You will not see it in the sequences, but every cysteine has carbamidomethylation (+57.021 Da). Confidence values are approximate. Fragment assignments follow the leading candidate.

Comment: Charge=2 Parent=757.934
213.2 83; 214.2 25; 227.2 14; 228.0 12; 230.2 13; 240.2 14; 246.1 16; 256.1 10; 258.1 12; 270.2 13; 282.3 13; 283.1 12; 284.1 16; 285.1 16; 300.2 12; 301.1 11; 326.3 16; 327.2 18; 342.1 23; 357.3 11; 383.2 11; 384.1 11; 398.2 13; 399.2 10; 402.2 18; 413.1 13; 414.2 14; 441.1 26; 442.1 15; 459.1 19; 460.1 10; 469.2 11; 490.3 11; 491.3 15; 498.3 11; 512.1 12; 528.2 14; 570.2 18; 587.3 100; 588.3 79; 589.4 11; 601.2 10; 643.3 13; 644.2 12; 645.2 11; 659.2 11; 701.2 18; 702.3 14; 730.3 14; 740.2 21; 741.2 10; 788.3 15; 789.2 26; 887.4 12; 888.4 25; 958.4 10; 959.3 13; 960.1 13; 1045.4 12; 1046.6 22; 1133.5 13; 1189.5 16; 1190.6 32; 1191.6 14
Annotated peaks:
246.1: y2 +VK
490.3: y4 +PF
587.3: y5 +P
701.2: y6 +N
788.3: y7 +S
887.4: y8 +V
958.4: y9 +A
1045.4: y10 +S
1189.5: y12 +GS
213.2: b2 +VI
326.3: b3 +L
383.2: b4 +G
Candidate: VILGSSAVSNPPFVK
Probability: 0.99
Explained intensity: 28%
Bonds covered: 11 of 14
Order not fixed by the main ion series: V1-I2, P12-F13, V14-K15

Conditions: The material is from Bacillus subtilis subsp. subtilis NCIB 3610 = ATCC 6051 = DSM 10. Conditions of this sample: strain: NCIB 3610; material: pellicle biofilm cells; time: 28 h. Proteolytic enzyme: trypsin. Fragmented by HCD. Fragment masses are of low resolution, good to about 0.5 m/z.